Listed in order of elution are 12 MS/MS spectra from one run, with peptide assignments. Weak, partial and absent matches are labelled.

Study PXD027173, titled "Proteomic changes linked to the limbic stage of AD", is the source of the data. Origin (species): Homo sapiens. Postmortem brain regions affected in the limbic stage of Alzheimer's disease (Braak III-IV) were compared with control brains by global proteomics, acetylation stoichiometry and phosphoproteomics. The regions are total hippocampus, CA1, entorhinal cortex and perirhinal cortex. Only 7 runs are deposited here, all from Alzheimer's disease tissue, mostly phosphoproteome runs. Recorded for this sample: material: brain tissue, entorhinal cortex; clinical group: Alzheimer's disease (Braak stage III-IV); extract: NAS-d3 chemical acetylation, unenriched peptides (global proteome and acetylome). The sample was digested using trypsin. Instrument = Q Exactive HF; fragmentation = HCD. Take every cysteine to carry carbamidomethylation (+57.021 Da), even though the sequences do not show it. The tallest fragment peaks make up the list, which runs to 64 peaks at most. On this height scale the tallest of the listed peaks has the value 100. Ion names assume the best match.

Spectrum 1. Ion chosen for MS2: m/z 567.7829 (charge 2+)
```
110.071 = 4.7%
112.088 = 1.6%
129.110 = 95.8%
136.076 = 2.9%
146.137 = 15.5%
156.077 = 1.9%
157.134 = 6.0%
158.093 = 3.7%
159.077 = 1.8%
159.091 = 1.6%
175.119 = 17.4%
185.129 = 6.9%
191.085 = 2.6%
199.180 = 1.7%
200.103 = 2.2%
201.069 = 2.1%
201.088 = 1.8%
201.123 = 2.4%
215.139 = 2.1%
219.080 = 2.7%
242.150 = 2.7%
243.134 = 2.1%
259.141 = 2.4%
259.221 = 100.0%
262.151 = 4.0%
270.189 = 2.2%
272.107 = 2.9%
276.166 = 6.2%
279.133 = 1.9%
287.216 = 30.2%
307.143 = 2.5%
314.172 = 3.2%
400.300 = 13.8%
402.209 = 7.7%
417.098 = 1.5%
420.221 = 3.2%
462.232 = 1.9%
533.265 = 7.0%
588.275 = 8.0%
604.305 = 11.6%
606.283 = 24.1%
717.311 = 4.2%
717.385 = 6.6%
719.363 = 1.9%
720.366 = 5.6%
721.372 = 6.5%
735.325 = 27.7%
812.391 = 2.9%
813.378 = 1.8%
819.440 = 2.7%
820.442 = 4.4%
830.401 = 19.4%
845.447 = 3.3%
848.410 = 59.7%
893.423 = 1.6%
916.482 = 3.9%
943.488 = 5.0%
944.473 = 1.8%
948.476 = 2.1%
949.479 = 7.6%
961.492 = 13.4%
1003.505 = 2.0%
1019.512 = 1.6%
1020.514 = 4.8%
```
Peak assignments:
mz,ion
175.12,y1 +R
262.15,y2 +S
462.23,y4 +AE
533.27,y5 +A
604.31,y6 +A
717.39,y7 +L
845.45,y8 +Q
916.48,y9 +A
1003.51,y10 +S
219.08,b2 +MS
158.09,y1-NH3
201.07,b2-H2O
272.11,b3-H2O
191.09,a2
112.09,immonium R-NH3
Suggested sequence: MSAQLAAAESR [90%]
Chemical formula: C45H79N15O17S | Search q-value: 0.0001 | Measured neutral mass: 1133.551 Da

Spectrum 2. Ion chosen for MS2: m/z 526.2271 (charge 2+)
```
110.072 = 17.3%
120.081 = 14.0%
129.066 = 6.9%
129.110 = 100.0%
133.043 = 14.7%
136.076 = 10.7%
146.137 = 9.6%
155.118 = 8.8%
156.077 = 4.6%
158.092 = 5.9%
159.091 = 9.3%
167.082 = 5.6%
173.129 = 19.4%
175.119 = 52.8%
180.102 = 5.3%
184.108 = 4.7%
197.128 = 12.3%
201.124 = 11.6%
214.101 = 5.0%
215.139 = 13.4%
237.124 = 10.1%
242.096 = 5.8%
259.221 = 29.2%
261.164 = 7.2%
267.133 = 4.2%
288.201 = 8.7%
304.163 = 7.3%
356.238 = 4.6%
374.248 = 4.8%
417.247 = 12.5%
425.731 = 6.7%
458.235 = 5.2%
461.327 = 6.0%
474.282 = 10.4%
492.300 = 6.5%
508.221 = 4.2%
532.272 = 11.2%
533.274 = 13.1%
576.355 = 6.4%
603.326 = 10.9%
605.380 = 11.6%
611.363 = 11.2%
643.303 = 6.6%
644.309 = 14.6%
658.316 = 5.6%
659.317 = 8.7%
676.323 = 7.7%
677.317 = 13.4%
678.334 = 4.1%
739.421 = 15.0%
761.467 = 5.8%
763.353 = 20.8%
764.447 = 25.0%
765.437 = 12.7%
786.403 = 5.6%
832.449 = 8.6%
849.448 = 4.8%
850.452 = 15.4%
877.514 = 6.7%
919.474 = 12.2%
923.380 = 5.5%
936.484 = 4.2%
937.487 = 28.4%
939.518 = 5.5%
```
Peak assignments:
mz,ion
175.12,y1 +R
288.20,y2 +L
474.28,y3 +W
603.33,y4 +E
763.35,y5 +C
923.38,y6 +C
129.07,b2 +AG
158.09,y1-NH3
133.04,immonium C(cam)
159.09,immonium W
Suggested sequence: AGCCEWLR [99%]
Chemical formula: C43H66N14O13S2 | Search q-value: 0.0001 | Measured neutral mass: 1050.440 Da

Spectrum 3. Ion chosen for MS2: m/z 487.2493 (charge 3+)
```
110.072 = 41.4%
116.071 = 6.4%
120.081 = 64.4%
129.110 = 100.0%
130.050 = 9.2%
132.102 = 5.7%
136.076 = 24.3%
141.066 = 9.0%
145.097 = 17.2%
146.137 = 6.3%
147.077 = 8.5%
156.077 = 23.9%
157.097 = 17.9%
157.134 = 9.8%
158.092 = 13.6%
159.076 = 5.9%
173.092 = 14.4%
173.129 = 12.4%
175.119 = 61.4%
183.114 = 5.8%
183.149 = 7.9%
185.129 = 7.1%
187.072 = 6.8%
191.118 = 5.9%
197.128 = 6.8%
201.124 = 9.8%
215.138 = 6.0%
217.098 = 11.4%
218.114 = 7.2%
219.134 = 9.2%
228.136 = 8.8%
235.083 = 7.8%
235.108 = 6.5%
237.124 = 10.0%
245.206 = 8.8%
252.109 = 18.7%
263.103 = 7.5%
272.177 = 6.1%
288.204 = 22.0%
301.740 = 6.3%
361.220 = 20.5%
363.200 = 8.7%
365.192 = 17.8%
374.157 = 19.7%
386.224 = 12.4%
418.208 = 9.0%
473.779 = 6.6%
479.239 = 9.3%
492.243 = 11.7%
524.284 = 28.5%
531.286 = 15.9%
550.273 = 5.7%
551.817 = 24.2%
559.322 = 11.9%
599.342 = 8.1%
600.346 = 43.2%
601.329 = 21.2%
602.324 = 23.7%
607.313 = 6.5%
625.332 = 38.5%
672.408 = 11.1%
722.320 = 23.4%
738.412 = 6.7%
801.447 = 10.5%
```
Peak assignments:
mz,ion
175.12,y1 +R
361.22,y3 +SV
524.28,y4 +Y
625.33,y5 +T
738.41,y6 +I
252.11,b2 +NH
365.19,b3 +L
479.24,b4 +N
550.27,b5 +A
722.32,b7 +GD
418.21,b8++ +I
158.09,y1-NH3
607.31,y5-H2O
235.08,b2-NH3
110.07,immonium H
136.08,immonium Y
Suggested sequence: NHLNAGDITYSVR [99%]
Chemical formula: C62H98N20O21 | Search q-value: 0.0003 | Measured neutral mass: 1458.726 Da

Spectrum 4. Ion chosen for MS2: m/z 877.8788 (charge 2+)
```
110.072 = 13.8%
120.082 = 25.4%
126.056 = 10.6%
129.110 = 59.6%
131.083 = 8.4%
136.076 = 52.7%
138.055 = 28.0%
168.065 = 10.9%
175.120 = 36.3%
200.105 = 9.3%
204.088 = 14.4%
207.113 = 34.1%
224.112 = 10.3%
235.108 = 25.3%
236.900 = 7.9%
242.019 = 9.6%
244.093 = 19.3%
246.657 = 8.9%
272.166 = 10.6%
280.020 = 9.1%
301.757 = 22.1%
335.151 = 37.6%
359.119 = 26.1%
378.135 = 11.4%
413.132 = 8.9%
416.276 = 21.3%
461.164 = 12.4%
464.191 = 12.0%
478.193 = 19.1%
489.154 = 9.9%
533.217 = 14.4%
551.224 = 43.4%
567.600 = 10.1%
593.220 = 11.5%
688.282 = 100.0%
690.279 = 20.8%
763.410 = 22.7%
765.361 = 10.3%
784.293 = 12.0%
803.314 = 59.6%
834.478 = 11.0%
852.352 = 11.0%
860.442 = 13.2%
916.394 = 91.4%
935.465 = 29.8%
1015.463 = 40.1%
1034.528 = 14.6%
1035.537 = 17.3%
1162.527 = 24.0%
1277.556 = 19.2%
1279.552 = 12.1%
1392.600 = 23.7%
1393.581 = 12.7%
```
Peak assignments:
mz,ion
175.12,y1 +R
335.15,y2 +C
464.19,y3 +E
551.22,y4 +S
688.28,y5 +H
803.31,y6 +D
916.39,y7 +L
1015.46,y8 +V
1162.53,y9 +F
1277.56,y10 +D
235.11,b2 +YA
478.19,b4 +QD
593.22,b5 +D
533.22,y4-H2O
461.16,b4-NH3
207.11,a2
200.11,int(AQ)
244.09,int(QD)
359.12,int(QDD)
110.07,immonium H
120.08,immonium F
136.08,immonium Y
Suggested sequence: YAQDDFVLDHSECR [99%]
Chemical formula: C74H107N21O27S | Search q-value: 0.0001 | Measured neutral mass: 1753.743 Da

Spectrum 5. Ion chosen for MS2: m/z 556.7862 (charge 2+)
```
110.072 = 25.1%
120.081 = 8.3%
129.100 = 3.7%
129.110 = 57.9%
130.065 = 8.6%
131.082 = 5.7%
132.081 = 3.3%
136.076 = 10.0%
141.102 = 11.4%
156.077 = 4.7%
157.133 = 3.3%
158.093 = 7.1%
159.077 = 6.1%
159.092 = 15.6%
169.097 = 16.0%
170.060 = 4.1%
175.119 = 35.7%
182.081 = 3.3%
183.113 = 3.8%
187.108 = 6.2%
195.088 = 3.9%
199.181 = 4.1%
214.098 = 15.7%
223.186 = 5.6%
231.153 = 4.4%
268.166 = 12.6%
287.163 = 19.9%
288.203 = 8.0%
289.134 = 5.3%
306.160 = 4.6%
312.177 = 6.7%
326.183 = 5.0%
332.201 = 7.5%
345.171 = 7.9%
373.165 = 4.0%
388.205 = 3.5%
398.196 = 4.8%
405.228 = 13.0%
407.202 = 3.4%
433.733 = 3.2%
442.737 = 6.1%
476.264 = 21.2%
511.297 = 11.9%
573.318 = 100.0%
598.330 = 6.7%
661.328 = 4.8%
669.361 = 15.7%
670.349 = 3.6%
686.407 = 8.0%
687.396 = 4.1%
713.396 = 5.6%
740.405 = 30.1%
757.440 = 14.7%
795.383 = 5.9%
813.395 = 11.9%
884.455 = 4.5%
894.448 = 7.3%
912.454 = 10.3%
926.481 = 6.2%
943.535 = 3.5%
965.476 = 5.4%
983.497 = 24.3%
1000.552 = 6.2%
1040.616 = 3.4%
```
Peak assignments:
mz,ion
175.12,y1 +R
511.30,y5
598.33,y6 +S
669.36,y7 +A
740.41,y8 +A
926.48,y9 +W
373.17,b2 +WW
158.09,y1-NH3
326.18,y3-NH3
345.17,a2
159.09,immonium W
Suggested sequence: WWAASPAPAR [99%]
Chemical formula: C53H73N15O12 | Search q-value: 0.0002 | Measured neutral mass: 1111.558 Da

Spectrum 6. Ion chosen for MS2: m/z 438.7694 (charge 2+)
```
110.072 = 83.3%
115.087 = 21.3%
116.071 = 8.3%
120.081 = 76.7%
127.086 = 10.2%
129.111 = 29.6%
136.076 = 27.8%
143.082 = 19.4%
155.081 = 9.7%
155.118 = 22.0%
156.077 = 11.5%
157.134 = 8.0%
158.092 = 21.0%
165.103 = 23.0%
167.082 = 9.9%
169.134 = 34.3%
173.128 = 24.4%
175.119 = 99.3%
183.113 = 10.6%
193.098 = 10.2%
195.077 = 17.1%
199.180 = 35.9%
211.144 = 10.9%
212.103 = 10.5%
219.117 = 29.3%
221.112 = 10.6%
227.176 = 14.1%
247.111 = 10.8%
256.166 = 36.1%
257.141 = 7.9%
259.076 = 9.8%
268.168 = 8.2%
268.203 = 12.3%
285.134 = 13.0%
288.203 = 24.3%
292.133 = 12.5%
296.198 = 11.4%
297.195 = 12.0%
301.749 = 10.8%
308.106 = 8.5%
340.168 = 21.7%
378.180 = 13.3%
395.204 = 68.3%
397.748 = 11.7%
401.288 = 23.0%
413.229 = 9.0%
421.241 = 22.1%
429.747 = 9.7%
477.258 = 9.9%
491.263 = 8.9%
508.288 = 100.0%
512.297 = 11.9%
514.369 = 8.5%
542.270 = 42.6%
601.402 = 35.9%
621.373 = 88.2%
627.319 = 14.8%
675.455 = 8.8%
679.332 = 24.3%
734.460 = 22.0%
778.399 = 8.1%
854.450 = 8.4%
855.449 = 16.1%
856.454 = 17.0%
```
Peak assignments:
mz,ion
175.12,y1 +R
395.20,y3 +GY
508.29,y4 +L
621.37,y5 +I
734.46,y6 +I
143.08,b2 +AA
256.17,b3 +I
158.09,y1-NH3
378.18,y3-NH3
491.26,y4-NH3
115.09,a2
136.08,immonium Y
Suggested sequence: AAIILGYR [99%]
Chemical formula: C41H69N11O10 | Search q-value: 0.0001 | Measured neutral mass: 875.524 Da

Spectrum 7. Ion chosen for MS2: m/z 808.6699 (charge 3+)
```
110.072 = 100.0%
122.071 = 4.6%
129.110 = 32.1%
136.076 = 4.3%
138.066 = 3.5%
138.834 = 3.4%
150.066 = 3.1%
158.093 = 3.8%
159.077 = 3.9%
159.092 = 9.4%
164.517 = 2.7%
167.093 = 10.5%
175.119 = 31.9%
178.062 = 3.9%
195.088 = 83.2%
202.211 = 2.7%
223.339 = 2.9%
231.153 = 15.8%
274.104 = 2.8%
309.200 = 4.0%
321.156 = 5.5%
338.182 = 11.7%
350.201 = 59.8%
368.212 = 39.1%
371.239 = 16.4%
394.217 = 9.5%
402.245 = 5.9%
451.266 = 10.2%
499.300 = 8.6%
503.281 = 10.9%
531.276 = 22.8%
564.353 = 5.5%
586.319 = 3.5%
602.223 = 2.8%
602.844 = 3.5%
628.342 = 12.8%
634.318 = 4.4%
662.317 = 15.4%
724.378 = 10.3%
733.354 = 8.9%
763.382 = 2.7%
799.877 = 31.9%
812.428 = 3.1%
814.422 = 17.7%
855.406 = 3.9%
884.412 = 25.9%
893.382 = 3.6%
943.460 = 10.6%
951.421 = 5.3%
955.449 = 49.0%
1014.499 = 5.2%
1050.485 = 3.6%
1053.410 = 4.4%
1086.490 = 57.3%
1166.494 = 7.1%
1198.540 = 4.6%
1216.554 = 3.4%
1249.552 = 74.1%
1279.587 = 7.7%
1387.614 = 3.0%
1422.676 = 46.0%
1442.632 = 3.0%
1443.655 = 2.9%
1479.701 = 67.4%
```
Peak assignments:
mz,ion
175.12,y1 +R
371.24,y3 +PV
499.30,y4 +Q
628.34,y5 +E
814.42,y6 +W
943.46,y7 +E
1014.50,y8 +A
1216.55,y10 +DS
159.08,b2 +SA
274.10,b3 +D
158.09,y1-NH3
1198.54,y10-H2O
1442.63,y12-H2O
602.22,b6-H2O
159.09,immonium W
Suggested sequence: SADCSVQTDDEDSAEWEQPVR [90%]
Chemical formula: C97H146N28O43S | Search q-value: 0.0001 | Measured neutral mass: 2422.988 Da

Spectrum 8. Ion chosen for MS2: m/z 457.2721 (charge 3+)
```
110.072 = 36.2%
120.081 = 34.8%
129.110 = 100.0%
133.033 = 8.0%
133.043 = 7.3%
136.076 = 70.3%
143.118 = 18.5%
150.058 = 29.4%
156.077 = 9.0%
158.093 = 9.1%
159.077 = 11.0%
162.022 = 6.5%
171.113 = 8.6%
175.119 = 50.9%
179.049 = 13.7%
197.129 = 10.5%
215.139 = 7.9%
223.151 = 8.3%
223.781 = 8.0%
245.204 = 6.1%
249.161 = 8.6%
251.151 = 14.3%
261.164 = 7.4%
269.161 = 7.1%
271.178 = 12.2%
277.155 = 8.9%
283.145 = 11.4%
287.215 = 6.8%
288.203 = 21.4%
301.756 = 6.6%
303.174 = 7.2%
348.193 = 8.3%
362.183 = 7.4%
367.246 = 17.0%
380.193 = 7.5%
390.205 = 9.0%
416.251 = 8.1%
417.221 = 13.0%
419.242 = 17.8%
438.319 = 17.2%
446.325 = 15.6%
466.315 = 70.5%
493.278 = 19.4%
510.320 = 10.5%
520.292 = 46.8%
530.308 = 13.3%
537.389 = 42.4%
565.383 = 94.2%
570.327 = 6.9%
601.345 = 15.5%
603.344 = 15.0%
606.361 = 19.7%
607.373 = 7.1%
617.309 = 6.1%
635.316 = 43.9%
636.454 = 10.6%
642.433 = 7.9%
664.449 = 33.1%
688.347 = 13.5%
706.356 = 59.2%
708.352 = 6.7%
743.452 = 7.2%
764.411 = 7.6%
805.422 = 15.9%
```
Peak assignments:
mz,ion
175.12,y1 +R
288.20,y2 +L
419.24,y3 +M
520.29,y4 +T
635.32,y5 +D
706.36,y6 +A
805.42,y7 +V
367.25,b3 +RPI
466.32,b4 +V
565.38,b5 +V
664.45,b6 +V
158.09,y1-NH3
271.18,y2-NH3
617.31,y5-H2O
688.35,y6-H2O
493.28,y9-H2O++
438.32,a4
537.39,a5
636.45,a6
143.12,int(VA-CO)
171.11,int(VA)
Suggested sequence: RPIVVVADTMLR [99%]
Chemical formula: C60H108N18O16S | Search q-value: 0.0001 | Measured neutral mass: 1368.794 Da

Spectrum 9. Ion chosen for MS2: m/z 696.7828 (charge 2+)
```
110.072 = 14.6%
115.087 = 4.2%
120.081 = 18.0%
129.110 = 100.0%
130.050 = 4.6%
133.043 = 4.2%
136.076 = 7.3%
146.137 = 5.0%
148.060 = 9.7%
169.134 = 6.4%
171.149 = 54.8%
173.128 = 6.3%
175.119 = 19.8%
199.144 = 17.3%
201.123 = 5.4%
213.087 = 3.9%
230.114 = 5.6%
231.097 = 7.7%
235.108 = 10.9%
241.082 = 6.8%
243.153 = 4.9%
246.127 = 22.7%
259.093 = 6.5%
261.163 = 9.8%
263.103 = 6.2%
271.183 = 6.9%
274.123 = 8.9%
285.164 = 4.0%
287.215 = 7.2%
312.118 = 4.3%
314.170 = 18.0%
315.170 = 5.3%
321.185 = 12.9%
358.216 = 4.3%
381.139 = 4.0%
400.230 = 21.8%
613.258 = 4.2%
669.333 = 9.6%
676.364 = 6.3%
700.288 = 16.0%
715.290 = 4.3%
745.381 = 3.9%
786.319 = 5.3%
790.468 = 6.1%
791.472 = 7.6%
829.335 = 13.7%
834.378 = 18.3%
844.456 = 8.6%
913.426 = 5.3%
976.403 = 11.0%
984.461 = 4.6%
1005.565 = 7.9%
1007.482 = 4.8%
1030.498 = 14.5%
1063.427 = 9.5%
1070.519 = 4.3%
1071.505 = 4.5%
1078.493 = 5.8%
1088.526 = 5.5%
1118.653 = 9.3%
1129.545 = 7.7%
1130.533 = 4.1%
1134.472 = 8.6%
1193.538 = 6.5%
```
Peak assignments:
mz,ion
175.12,y1 +R
613.26,y4 +CFM
700.29,y5 +S
829.34,y6 +E
976.40,y7 +F
1063.43,y8 +S
1134.47,y9 +A
259.09,b2 +EE
241.08,b2-H2O
312.12,b3-H2O
231.10,a2
120.08,immonium F
133.04,immonium C(cam)
Suggested sequence: EEASFESCFMR [99%]
Chemical formula: C58H85N15O21S2 | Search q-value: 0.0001 | Measured neutral mass: 1391.551 Da

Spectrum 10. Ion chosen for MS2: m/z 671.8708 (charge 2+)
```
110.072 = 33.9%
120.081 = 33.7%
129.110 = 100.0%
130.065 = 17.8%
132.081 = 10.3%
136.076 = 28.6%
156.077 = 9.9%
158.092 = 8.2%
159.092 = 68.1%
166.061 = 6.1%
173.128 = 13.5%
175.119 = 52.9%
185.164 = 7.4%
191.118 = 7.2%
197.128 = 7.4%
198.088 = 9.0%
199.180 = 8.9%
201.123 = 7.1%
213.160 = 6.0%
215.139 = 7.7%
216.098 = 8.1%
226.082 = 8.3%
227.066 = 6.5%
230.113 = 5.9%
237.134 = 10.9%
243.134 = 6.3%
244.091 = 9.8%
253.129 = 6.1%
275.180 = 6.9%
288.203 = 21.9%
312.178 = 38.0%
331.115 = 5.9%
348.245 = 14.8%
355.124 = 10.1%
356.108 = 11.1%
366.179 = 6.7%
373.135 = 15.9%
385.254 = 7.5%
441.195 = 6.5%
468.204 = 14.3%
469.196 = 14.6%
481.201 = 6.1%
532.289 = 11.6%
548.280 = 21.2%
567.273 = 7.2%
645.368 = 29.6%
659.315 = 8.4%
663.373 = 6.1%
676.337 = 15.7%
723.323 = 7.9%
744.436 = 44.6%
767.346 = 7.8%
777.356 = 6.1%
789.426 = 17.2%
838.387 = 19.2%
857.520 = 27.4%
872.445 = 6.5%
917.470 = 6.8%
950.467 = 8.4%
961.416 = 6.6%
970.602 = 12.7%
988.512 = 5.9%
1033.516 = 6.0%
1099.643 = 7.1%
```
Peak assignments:
mz,ion
175.12,y1 +R
532.29,y5
645.37,y6 +L
744.44,y7 +V
857.52,y8 +I
970.60,y9 +L
1099.64,y10 +E
244.09,b2 +QD
373.14,b3 +E
158.09,y1-NH3
226.08,b2-H2O
227.07,b2-NH3
355.12,b3-H2O
356.11,b3-NH3
468.20,b4-H2O
469.20,b4-NH3
216.10,a2
Suggested sequence: QDELIVLNVSGR [99%]
Chemical formula: C57H99N17O20 | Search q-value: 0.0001 | Measured neutral mass: 1341.727 Da
Another precursor seems to contribute: HMQAVAEAWAQLQGSSAAR, 3+, precursor 671.33. Ions: y6 548.28, b5 567.27, y7 676.34, b7 767.35, y8 789.43, b8 838.39, y10 988.51

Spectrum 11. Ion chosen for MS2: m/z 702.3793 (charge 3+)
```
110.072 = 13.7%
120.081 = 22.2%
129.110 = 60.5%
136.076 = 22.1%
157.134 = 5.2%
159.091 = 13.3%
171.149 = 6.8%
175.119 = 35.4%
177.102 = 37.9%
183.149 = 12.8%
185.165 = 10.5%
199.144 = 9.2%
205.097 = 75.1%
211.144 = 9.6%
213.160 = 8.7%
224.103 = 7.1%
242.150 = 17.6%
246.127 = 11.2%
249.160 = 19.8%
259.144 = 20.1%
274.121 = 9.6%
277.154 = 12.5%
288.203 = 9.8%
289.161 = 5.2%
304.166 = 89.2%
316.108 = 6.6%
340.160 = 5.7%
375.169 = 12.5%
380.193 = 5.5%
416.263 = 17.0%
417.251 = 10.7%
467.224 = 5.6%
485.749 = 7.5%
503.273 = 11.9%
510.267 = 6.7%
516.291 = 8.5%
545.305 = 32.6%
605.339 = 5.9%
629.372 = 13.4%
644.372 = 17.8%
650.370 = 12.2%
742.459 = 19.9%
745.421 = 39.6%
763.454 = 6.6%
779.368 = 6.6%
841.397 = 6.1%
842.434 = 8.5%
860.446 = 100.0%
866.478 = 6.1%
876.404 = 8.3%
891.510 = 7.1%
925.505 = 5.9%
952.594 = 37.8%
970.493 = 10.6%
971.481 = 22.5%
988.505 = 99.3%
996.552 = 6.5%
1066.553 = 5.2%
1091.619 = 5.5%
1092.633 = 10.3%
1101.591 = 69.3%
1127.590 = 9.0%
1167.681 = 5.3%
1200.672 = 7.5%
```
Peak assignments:
mz,ion
175.12,y1 +R
289.16,y2 +N
516.29,y4 +NI
629.37,y5 +I
742.46,y6 +I
952.59,y8 +PI
1167.68,y11 +GSA
274.12,b2 +CL
375.17,b3 +T
841.40,b8
246.13,a2
Suggested sequence: CLTPPGQSPGSAPIIININR [90%]
Chemical formula: C91H153N27O28S | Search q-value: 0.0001 | Measured neutral mass: 2104.116 Da

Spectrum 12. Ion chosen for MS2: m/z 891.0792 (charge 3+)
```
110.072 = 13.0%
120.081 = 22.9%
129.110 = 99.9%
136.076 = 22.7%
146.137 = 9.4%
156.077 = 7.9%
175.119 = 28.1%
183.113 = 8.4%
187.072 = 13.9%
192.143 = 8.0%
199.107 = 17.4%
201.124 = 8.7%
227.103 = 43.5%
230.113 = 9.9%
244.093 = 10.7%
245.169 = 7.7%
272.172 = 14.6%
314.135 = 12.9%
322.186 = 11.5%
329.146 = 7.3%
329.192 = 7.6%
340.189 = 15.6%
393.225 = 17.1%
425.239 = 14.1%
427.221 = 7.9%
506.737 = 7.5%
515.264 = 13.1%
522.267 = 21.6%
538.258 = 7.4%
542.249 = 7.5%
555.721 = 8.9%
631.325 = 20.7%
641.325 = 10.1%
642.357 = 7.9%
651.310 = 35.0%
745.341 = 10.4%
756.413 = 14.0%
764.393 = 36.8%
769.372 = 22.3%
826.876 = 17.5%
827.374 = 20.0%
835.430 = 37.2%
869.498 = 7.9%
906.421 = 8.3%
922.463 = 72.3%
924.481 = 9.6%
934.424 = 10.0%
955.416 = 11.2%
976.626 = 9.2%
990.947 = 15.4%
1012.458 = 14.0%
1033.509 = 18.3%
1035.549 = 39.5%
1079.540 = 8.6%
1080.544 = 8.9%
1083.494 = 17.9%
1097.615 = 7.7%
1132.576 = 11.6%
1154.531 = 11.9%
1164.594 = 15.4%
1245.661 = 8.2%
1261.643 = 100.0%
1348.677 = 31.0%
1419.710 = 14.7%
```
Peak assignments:
mz,ion
175.12,y1 +R
322.19,y2 +F
393.23,y3 +A
522.27,y4 +E
651.31,y5 +E
764.39,y6 +L
835.43,y7 +A
922.46,y8 +S
1035.55,y9 +L
1164.59,y10 +E
1261.64,y11 +P
631.33,y11++
1348.68,y12 +S
1419.71,y13 +A
201.12,b2 +LS
183.11,b2-H2O
425.24,b4-H2O
769.37,b8-H3PO4
1012.46,b11-H3PO4
1083.49,b12-H3PO4
1154.53,b13-H3PO4
187.07,int(EG)
199.11,int(PE-CO)
227.10,int(PE)
230.11,int(AAS)
244.09,int(GEG)
314.14,int(SPE)
329.15,int(EGAA)
340.19,int(PEL)
427.22,int(SPEL)
120.08,immonium F
Suggested sequence: LSLES(ph)EGAGEGAAASPELSALEEAFR [50%] / LS(ph)LESEGAGEGAAASPELSALEEAFR [45%]
Measured neutral mass: 2670.216 Da